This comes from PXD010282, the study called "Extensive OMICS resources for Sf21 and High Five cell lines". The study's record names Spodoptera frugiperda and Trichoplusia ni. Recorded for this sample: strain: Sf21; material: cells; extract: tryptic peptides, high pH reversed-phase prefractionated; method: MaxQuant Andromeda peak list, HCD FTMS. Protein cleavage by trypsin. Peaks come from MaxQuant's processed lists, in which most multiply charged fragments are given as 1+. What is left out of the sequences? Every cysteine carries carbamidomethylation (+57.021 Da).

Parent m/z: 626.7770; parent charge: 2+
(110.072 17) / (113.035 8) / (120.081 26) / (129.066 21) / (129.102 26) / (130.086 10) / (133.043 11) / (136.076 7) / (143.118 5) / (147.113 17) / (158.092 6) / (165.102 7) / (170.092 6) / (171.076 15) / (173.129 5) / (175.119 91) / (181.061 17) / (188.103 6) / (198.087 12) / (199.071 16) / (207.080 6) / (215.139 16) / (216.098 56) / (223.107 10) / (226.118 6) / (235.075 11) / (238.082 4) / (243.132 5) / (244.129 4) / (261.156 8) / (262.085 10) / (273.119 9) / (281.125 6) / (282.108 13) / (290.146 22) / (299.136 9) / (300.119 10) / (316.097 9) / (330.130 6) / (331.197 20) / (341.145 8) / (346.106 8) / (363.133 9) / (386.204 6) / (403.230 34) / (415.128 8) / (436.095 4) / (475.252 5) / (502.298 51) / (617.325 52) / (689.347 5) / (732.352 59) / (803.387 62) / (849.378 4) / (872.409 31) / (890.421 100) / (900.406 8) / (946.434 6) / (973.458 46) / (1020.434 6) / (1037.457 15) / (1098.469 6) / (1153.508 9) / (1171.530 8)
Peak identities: 175.119 -> y1 +R; 290.146 -> y2 +D; 403.230 -> y3 +I; 502.298 -> y4 +V; 617.325 -> y5 +D; 732.352 -> y6 +D; 803.387 -> y7 +A; 890.421 -> y8 +S; 1037.457 -> y9 +M[Oxidation]; 216.098 -> b2 +TN; 363.133 -> b3 +M[Oxidation]; 158.092 -> y1-NH3; 273.119 -> y2-NH3; 386.204 -> y3-NH3; 872.409 -> y8-H2O; 973.458 -> y9-CH4SO; 1020.434 -> y9-NH3; 198.087 -> b2-H2O; 199.071 -> b2-NH3; 299.136 -> b3-CH4SO; 346.106 -> b3-NH3; 188.103 -> a2; 207.080 -> internal M[Oxidation]S-CO; 235.075 -> internal M[Oxidation]S; 262.085 -> internal NM[Oxidation]; 330.130 -> internal DDV
Peptide matches:
#1 TNM[Oxidation]SADDVIDR [almost certain, 99%]
Elemental formula: C48H81N15O22S | Precursor error: -0.5 ppm | Explained intensity: 66% | Bonds covered: 9 of 10 | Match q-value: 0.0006 | Residues the ladder does not order: T1-N2